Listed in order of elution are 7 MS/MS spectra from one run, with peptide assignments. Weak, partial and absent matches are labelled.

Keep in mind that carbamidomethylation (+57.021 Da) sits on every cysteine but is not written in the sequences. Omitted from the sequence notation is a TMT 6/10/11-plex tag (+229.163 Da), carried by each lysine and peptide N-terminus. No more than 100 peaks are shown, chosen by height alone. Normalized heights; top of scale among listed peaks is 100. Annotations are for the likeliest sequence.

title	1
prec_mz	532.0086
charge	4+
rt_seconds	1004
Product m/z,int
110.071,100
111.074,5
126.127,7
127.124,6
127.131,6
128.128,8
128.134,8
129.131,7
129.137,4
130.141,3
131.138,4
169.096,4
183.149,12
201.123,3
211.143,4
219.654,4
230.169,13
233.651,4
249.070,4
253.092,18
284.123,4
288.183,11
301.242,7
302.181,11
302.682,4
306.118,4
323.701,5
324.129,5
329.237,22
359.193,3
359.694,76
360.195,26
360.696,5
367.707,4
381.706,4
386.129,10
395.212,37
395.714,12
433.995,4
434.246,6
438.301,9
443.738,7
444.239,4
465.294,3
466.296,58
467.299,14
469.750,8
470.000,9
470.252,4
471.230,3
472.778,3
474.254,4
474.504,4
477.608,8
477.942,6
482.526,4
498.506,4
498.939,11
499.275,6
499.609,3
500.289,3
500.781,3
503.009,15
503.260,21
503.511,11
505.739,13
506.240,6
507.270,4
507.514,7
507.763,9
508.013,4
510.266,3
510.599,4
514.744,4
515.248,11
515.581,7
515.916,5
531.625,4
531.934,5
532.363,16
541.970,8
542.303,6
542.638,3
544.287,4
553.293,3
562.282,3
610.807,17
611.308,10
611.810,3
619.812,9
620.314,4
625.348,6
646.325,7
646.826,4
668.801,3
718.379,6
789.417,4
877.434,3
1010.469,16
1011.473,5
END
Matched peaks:
110.071	immonium H
111.074	immonium H iso1
126.127	reporter ion
127.124	reporter ion
127.131	reporter ion
128.128	reporter ion
128.134	reporter ion
129.131	reporter ion
129.137	reporter ion
130.141	reporter ion
131.138	reporter ion
169.096	internal AP
183.149	internal PL-CO
201.123	internal LS
211.143	internal PL
230.169	cleaved tag
233.651	b2++
249.070	y2
253.092	internal HD
284.123	internal DAP
301.242	a1
302.181	b3++
302.682	b3++ iso1
324.129	internal HDA
329.237	b1
359.694	b4++
360.195	b4++ iso1
360.696	b4++ iso2
386.129	y3
395.212	b5++
395.714	b5++ iso1
438.301	a2
443.738	b6++
444.239	b6++ iso1
466.296	b2
467.299	b2 iso1
471.230	y6-H3PO4++
507.514	parent-H3PO4++++
507.763	parent-H3PO4++++ iso1
508.013	parent-H3PO4++++ iso2
514.744	y7-H3PO4++
619.812	y9-H3PO4++
620.314	y9-H3PO4++ iso1
668.801	y9++
718.379	b4
789.417	b5
Proposed sequence: VHHDAPLSS(ph)KEHDD, probability 90%; else VHHDAPLS(ph)SKEHDD, probability 5%
The fragments leave the site open.
Mass error: +0.5 ppm
Cleavages seen: 8 of 13
Cleavage: one end was not made by the enzyme
Order not fixed by the main ion series: L7-E11

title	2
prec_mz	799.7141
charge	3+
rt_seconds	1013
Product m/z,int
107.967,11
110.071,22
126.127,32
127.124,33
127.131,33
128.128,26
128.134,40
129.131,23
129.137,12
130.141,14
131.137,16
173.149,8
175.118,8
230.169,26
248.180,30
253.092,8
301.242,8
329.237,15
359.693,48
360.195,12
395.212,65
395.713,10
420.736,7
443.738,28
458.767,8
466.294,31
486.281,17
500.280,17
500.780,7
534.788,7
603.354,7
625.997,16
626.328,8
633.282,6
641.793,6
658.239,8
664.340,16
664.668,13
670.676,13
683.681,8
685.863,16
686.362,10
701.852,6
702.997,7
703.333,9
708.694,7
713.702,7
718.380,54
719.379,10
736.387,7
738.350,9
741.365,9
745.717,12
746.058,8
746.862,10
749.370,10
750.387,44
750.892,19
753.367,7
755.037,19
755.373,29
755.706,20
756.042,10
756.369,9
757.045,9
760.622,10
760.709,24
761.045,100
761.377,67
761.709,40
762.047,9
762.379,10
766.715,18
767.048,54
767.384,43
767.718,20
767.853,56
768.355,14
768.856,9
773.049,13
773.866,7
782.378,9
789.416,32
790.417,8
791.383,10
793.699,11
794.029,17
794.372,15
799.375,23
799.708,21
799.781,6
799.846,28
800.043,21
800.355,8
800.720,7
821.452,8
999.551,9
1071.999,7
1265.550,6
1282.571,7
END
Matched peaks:
110.071	immonium H
126.127	reporter ion
127.124	reporter ion
127.131	reporter ion
128.128	reporter ion
128.134	reporter ion
129.131	reporter ion
129.137	reporter ion
130.141	reporter ion
131.137	reporter ion
230.169	cleaved tag
301.242	a1
329.237	b1
359.693	b4++
360.195	b4++ iso1
395.212	b5++
395.713	b5++ iso1
443.738	b6++
466.294	b2
500.280	b7++
500.780	b7++ iso1
534.788	b8-H3PO4++
603.354	b3
658.239	y6
718.380	b4
719.379	b4 iso1
767.048	parent-H3PO4+++
767.384	parent-H3PO4+++ iso1
767.718	parent-H3PO4+++ iso2
789.416	b5
790.417	b5 iso1
791.383	y13-H3PO4++
793.699	parent-H2O+++
794.029	parent-H2O+++ iso1
799.708	parent+++
800.043	parent+++ iso1
821.452	b11-H3PO4++
999.551	b7
Proposed sequence: VHHDAPLS(ph)SKEHDDGTN, probability 70%; else VHHDAPLSS(ph)KEHDDGTN, probability 30%
The fragments leave the site open.

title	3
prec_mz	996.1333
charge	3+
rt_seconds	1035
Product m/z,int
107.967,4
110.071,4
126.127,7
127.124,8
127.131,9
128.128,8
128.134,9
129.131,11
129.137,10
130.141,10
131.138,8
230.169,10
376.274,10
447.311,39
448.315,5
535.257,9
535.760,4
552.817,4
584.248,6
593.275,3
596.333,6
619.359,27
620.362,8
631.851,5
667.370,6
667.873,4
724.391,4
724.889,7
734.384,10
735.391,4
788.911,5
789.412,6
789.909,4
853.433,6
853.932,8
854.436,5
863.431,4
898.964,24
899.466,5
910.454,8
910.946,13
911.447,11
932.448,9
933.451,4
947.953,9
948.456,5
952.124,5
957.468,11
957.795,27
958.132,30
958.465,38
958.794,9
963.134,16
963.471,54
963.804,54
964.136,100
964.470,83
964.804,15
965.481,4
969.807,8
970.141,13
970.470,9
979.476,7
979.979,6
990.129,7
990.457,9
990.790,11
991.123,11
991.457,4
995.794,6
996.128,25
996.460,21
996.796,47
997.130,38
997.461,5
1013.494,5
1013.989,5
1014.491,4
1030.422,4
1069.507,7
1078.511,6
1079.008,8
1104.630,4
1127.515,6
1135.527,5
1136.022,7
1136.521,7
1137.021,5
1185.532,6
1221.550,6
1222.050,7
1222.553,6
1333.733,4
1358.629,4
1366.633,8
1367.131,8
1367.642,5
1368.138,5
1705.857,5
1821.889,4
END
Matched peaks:
110.071	immonium H
126.127	reporter ion
127.124	reporter ion
127.131	reporter ion
128.128	reporter ion
128.134	reporter ion
129.131	reporter ion
129.137	reporter ion
130.141	reporter ion
131.138	reporter ion
230.169	cleaved tag
376.274	y1
447.311	y2
448.315	y2 iso1
535.257	y8-H3PO4++
535.760	y8-H3PO4++ iso1
552.817	b6++
584.248	y8++
596.333	b7++
619.359	y4
620.362	y4 iso1
631.851	b8++
667.370	b9++
667.873	b9++ iso1
724.391	b10++
734.384	y5
735.391	y5 iso1
788.911	b11++
789.412	b11++ iso1
789.909	b11++ iso2
853.433	b12++
853.932	b12++ iso1
854.436	b12++ iso2
863.431	y6
910.454	b13++
932.448	y7-H3PO4
933.451	y7-H3PO4 iso1
963.471	parent-H3PO4+++
963.804	parent-H3PO4+++ iso1
964.136	parent-H3PO4+++ iso2
964.470	parent-H3PO4+++ iso3
990.129	parent-H2O+++
990.457	parent-H2O+++ iso1
990.790	parent-H2O+++ iso2
991.123	parent-H2O+++ iso3
996.128	parent+++
996.460	parent+++ iso1
996.796	parent+++ iso2
997.130	parent+++ iso3
1013.494	b15-H3PO4++
1013.989	b15-H3PO4++ iso1
1014.491	b15-H3PO4++ iso2
1030.422	y7
1069.507	y8-H3PO4
1104.630	b6
1135.527	b17-H3PO4++
1136.022	b17-H3PO4++ iso1
1136.521	b17-H3PO4++ iso2
1137.021	b17-H3PO4++ iso3
1221.550	b19-H3PO4++
1222.050	b19-H3PO4++ iso1
1222.553	b19-H3PO4++ iso2
1333.733	b9
1705.857	b12
Proposed sequence: AKETSESAANEENHS(ph)EN(deam)GDAK, probability 90%
Mass error: -1.0 ppm
Cleavages seen: 14 of 20
Order not fixed by the main ion series: A1-E6, G18-D19

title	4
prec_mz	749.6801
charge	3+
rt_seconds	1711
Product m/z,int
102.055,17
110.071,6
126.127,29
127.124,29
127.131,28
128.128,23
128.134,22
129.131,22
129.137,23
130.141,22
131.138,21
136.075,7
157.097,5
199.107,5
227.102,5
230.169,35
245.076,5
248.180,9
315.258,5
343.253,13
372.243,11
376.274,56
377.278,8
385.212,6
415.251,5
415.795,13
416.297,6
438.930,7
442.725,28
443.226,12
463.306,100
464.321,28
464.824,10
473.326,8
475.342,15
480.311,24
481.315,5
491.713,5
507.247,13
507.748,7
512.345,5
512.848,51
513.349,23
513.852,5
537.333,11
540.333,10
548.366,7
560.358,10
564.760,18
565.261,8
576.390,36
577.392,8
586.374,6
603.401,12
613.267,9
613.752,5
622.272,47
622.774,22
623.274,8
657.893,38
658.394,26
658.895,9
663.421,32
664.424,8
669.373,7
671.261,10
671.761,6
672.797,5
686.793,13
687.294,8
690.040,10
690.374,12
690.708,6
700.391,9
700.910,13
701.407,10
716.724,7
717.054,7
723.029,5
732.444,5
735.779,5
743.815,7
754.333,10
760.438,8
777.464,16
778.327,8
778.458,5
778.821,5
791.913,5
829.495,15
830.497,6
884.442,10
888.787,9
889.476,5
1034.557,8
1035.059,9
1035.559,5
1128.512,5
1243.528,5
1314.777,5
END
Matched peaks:
102.055	immonium E
110.071	immonium H
126.127	reporter ion
127.124	reporter ion
127.131	reporter ion
128.128	reporter ion
128.134	reporter ion
129.131	reporter ion
129.137	reporter ion
130.141	reporter ion
131.138	reporter ion
136.075	immonium Y
230.169	cleaved tag
245.076	internal DE
315.258	a1
343.253	b1
376.274	y1
377.278	y1 iso1
385.212	b5-H3PO4++
442.725	b6-H3PO4++
443.226	b6-H3PO4++ iso1
463.306	y2
480.311	b2
481.315	b2 iso1
491.713	b6++
507.247	b7-H3PO4++
507.748	b7-H3PO4++ iso1
537.333	b3
564.760	b8-H3PO4++
565.261	b8-H3PO4++ iso1
576.390	y3
577.392	y3 iso1
613.752	b8++
622.272	b9-H3PO4++
622.774	b9-H3PO4++ iso1
623.274	b9-H3PO4++ iso2
663.421	y4
664.424	y4 iso1
671.261	b9++
671.761	b9++ iso1
686.793	b10-H3PO4++
687.294	b10-H3PO4++ iso1
700.391	b4
735.779	b10++
743.815	b11-H3PO4++
760.438	y5-NH3
777.464	y5
884.442	b6-H3PO4
889.476	y6-NH3
1128.512	b8-H3PO4
1243.528	b9-H3PO4
Proposed sequence: IHGYS(ph)DEDDENSLSK, probability 99%
Mass error: +1.7 ppm
Cleavages seen: 12 of 14
Cleavage: one end was not made by the enzyme
Order not fixed by the main ion series: S5-D6, E7-D8

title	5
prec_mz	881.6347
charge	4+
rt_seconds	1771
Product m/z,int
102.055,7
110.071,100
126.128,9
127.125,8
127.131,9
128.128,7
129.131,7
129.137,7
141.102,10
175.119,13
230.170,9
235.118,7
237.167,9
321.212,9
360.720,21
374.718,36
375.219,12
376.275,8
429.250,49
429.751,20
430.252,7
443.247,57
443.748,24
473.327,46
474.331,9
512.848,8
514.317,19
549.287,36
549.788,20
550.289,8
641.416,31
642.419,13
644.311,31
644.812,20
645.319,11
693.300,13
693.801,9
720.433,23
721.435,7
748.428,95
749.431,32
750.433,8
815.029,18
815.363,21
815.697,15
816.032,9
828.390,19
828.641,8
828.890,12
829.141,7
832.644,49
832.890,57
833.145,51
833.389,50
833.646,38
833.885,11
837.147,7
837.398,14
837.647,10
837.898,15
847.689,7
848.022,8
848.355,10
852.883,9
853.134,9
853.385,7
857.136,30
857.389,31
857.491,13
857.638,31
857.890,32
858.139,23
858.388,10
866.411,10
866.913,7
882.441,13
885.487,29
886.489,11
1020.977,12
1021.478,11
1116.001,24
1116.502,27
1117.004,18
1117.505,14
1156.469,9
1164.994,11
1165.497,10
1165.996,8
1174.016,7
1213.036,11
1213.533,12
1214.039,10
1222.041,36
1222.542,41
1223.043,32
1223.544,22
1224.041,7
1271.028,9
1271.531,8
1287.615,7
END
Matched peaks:
102.055	immonium E
110.071	immonium H
126.128	reporter ion
127.125	reporter ion
127.131	reporter ion
128.128	reporter ion
129.131	reporter ion
129.137	reporter ion
175.119	y1
230.170	cleaved tag
374.718	b6++
375.219	b6++ iso1
443.247	b7++
443.748	b7++ iso1
514.317	b4
549.287	b9++
549.788	b9++ iso1
550.289	b9++ iso2
693.300	y11-H3PO4++
693.801	y11-H3PO4++ iso1
720.433	a6
721.435	a6 iso1
748.428	b6
749.431	b6 iso1
750.433	b6 iso2
857.491	a7
866.411	b15++
866.913	b15++ iso1
885.487	b7
886.489	b7 iso1
Proposed sequence: GGLGPHHPN(deam)GWGNYGPPNGS(ph)RY(ph)QSQENVR selected as M+1, probability 85%
Cleavages seen: 6 of 28
Order not fixed by the main ion series: G1-G4, P5-H6, P8-N9, G10-G15, P16-V28

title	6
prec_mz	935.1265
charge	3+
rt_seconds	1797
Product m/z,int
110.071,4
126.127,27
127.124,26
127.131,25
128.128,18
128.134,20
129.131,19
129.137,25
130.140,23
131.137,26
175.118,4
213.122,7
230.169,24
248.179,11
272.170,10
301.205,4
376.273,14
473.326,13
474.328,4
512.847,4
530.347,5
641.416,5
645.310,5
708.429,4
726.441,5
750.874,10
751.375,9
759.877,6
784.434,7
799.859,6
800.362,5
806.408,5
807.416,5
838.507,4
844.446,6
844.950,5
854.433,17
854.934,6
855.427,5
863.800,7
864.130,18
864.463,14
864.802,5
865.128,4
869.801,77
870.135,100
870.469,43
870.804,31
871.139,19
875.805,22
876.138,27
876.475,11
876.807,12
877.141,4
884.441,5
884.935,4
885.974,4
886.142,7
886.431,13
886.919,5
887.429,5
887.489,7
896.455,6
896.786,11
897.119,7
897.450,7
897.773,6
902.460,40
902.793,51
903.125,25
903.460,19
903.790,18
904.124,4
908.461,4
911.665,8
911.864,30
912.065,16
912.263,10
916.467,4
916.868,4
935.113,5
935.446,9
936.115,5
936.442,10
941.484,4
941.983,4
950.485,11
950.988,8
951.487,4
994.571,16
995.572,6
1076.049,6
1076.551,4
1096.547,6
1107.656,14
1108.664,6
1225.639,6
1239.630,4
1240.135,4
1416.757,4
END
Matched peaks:
110.071	immonium H
126.127	reporter ion
127.124	reporter ion
127.131	reporter ion
128.128	reporter ion
128.134	reporter ion
129.131	reporter ion
129.137	reporter ion
130.140	reporter ion
131.137	reporter ion
230.169	cleaved tag
301.205	b1
376.273	y1
645.310	b9-H3PO4++
784.434	y5
799.859	b12-H3PO4++
800.362	b12-H3PO4++ iso1
806.408	b5-H3PO4
807.416	b5-H3PO4 iso1
844.446	y13++
844.950	y13++ iso1
902.460	parent-H3PO4+++
902.793	parent-H3PO4+++ iso1
903.125	parent-H3PO4+++ iso2
903.460	parent-H3PO4+++ iso3
935.113	parent+++
935.446	parent+++ iso1
941.484	y15-H2O++
941.983	y15-H2O++ iso1
950.485	y15++
950.988	y15++ iso1
951.487	y15++ iso2
994.571	y7
995.572	y7 iso1
1107.656	y8
1108.664	y8 iso1
1416.757	y11
Proposed sequence: ARS(ph)VT(ph)PDRN(deam)GHDLPITSGYK, probability 90%
Mass error: +2.4 ppm
Cleavages seen: 8 of 19
Order not fixed by the main ion series: R2-T5, P6-D7, R8-N9, G10-D12, P14-I15, T16-Y19

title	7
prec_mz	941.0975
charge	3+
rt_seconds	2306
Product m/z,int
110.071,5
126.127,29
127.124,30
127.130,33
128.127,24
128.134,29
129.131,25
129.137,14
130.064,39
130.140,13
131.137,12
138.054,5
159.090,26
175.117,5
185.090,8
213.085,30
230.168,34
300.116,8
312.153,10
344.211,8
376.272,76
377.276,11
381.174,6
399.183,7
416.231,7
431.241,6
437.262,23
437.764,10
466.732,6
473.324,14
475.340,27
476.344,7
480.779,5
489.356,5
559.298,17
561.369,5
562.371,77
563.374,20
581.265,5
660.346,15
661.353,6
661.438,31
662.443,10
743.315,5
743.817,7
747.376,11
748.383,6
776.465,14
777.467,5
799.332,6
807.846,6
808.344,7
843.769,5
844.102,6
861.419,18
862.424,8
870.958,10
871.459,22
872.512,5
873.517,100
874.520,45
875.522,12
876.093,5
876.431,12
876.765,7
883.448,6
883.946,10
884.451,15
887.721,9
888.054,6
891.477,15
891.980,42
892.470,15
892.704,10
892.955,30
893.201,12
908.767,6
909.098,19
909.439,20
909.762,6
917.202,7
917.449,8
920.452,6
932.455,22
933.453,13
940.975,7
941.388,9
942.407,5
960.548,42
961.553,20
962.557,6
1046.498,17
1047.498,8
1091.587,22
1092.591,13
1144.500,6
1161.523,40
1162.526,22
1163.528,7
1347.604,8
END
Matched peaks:
126.127	reporter ion
127.124	reporter ion
127.130	reporter ion
128.127	reporter ion
128.134	reporter ion
129.131	reporter ion
129.137	reporter ion
130.140	reporter ion
131.137	reporter ion
159.090	immonium W
185.090	internal SP
213.085	internal PD
230.168	cleaved tag
300.116	internal SPD
312.153	internal PDV
344.211	b1
376.272	y1
377.276	y1 iso1
399.183	internal SPDV
431.241	b2
437.262	y6++
437.764	y6++ iso1
475.340	y2
476.344	y2 iso1
480.779	y7++
559.298	b3
562.371	y3
563.374	y3 iso1
660.346	b4
661.353	b4 iso1
661.438	y4
662.443	y4 iso1
747.376	b5
748.383	b5 iso1
776.465	y5
777.467	y5 iso1
861.419	b6
862.424	b6 iso1
873.517	y6
874.520	y6 iso1
875.522	y6 iso2
932.455	b7
933.453	b7 iso1
960.548	y7
961.553	y7 iso1
962.557	y7 iso2
1046.498	b8
1047.498	b8 iso1
1091.587	y8
1092.591	y8 iso1
1144.500	b9-NH3
1161.523	b9
1162.526	b9 iso1
1163.528	b9 iso2
1347.604	b10
Proposed sequence: NSQTSNANDWS(ph)SEMSPDVSVK, probability 55%; else NSQTSNANDWSS(ph)EMSPDVSVK, probability 45%
The fragments leave the site open.

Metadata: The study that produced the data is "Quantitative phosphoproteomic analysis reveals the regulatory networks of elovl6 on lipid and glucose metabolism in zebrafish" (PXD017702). Source organism: Danio rerio. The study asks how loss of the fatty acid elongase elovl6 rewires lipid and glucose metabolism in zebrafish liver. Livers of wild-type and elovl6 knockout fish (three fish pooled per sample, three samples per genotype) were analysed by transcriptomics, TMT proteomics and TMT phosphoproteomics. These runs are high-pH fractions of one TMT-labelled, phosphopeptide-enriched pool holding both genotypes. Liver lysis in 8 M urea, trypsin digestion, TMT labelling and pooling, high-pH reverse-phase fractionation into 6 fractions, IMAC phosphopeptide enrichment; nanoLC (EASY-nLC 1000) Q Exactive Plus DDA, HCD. Recorded for this sample: material: liver; extract: IMAC phosphopeptide enrichment; tmt mix: wild type and elovl6 knockout livers. Proteolysis: trypsin. Precursors were fragmented using HCD; instrument: Q Exactive Plus.